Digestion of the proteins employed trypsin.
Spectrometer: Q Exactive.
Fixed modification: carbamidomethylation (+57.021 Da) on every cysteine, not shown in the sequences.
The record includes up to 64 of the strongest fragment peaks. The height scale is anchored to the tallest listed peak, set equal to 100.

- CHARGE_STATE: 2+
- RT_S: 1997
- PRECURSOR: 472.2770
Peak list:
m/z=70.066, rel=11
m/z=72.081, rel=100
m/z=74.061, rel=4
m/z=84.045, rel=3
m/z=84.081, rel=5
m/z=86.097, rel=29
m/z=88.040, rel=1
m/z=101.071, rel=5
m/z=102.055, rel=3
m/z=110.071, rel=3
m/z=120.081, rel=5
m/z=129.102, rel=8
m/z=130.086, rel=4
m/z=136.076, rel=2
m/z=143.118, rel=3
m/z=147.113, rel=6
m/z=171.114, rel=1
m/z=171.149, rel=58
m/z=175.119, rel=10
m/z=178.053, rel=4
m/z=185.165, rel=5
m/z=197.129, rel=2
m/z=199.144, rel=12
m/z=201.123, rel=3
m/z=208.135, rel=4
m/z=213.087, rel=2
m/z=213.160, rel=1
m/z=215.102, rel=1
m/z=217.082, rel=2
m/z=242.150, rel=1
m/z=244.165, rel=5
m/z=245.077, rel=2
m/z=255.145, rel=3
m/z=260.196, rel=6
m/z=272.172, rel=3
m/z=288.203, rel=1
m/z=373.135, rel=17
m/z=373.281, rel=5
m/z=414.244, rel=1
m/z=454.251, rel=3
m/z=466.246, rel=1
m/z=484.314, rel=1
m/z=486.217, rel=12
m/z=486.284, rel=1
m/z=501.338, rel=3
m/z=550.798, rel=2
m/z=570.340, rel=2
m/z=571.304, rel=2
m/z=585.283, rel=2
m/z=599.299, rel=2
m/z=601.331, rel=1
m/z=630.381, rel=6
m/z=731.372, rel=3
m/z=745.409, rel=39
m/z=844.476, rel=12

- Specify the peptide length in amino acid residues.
  The peptide has 8 residues.

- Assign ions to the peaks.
  147.113 y1; 260.196 y2; 373.281 y3; 501.338 y4; 630.381 y5; 745.409 y6; 844.476 y7; 199.144 b2; 129.102 y1-H2O; 130.086 y1-NH3; 484.314 y4-NH3; 171.149 a2; 215.102 int. VD; 217.082 int. DE-CO; 242.150 int. QL; 245.077 int. DE; 373.135 int. DEQ; 486.217 int. DEQL; 72.081 immonium V; 84.045 immonium E-H2O; 84.081 immonium K-NH3; 86.097 immonium L/I; 88.040 immonium D; 101.071 immonium Q; 102.055 immonium E

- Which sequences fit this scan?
  #1 VVDEQLLK	near certain